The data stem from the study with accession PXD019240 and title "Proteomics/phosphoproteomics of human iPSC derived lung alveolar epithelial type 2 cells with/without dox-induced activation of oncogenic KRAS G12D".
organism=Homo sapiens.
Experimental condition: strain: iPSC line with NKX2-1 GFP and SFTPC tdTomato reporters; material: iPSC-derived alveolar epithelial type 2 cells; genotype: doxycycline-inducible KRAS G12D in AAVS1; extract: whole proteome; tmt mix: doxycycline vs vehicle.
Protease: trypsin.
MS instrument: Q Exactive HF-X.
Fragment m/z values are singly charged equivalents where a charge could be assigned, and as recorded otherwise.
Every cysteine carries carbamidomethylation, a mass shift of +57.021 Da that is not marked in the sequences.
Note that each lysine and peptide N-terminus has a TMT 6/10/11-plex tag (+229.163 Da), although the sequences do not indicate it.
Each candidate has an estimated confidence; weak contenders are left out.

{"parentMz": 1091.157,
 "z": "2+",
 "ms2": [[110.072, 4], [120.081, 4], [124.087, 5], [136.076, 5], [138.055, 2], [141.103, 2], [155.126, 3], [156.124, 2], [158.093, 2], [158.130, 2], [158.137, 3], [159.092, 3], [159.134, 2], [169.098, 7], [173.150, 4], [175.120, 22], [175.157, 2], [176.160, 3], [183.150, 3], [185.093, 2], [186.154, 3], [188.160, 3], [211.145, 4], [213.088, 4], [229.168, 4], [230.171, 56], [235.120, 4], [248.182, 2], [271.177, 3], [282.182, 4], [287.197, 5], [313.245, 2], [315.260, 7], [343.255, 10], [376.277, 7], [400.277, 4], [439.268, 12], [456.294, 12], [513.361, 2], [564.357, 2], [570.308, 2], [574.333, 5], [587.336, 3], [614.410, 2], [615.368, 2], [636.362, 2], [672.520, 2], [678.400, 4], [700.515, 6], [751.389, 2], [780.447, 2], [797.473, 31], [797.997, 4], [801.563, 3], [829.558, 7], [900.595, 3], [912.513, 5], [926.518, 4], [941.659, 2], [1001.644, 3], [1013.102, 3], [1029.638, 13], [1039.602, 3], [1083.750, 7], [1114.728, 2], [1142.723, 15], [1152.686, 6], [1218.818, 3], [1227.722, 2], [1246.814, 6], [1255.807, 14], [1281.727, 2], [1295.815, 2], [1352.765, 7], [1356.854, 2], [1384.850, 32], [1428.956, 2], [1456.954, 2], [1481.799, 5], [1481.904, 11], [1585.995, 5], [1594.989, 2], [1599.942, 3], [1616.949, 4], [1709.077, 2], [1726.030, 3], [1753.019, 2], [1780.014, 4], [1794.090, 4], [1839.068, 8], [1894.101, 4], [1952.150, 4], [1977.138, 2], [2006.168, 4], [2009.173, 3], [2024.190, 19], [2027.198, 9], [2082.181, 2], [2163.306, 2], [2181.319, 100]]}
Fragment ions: internal-PA-CO = 141.103 | y1-NH3 = 158.093 | internal-PA = 169.098 | y1 = 175.120 | internal-PL-CO = 183.150 | internal-PL = 211.145 | cleaved tag = 230.171 | y2-NH3 = 271.177 | internal-PAI = 282.182 | a1 = 315.260 | b1 = 343.255 | y4-NH3 = 439.268 | y4 = 456.294 | y5-NH3 = 570.308 | y5 = 587.336 | a2 = 672.520 | b2 = 700.515 | y7-NH3 = 780.447 | y7 = 797.473 | b10++ = 797.997 | a3 = 801.563 | b3 = 829.558 | b4 = 900.595 | y8 = 926.518 | a5 = 1001.644 | b5 = 1029.638 | y9 = 1039.602 | a6 = 1114.728 | b6 = 1142.723 | y10 = 1152.686 | b7 = 1255.807 | y11 = 1281.727 | y12 = 1352.765 | a8 = 1356.854 | b8 = 1384.850 | y13 = 1481.799 | b9 = 1481.904 | b10 = 1594.989 | b11 = 1726.030 | y14 = 1839.068 | p = 2181.319
Suggested sequence: LKEAELLEPLMPAIR [0.99]
Elemental formula: C94[13C]8H175N21[15N]2O26S | Calculated mass: 2180.3008 Da | Explained intensity: 68% | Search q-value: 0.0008 | Protein match: Coatomer subunit beta (COPB1, P53618) | Observed mass: 2180.299 Da